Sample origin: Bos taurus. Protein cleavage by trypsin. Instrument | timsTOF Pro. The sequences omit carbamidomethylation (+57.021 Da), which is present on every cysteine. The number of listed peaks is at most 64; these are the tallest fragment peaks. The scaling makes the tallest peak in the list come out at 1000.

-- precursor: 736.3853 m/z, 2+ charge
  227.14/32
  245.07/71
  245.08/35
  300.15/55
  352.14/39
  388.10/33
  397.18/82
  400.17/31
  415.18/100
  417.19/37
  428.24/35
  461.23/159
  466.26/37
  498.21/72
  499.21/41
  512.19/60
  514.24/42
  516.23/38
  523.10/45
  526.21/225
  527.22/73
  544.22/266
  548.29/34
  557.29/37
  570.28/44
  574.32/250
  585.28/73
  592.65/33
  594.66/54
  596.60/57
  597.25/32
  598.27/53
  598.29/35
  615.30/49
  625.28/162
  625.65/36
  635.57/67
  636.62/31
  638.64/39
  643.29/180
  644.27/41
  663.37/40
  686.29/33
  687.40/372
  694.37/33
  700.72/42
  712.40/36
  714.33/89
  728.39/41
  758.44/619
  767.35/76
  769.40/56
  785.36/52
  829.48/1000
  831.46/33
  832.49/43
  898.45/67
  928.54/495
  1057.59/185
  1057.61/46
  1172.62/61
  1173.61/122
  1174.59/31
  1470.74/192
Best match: EGLDEVAAIINEAK (near certain, 99%)
From protein: Cytoskeleton-associated protein 5 (CKAP5, A0AAA9T894)
Taxon: Bos taurus
Stretches of unproven order: E1-L3, N11-K14
Peak assignments: int DE 245.07, b3 300.15, b4 415.18, y4 461.23, b5 544.22, y5-NH3 557.29, y5 574.32, a6 615.30, b6-H2O 625.28, b6 643.29, y6 687.40, b7 714.33, y7 758.44, b8-H2O 767.35, b8 785.36, y8 829.48, b9 898.45, y9 928.54, y10 1057.59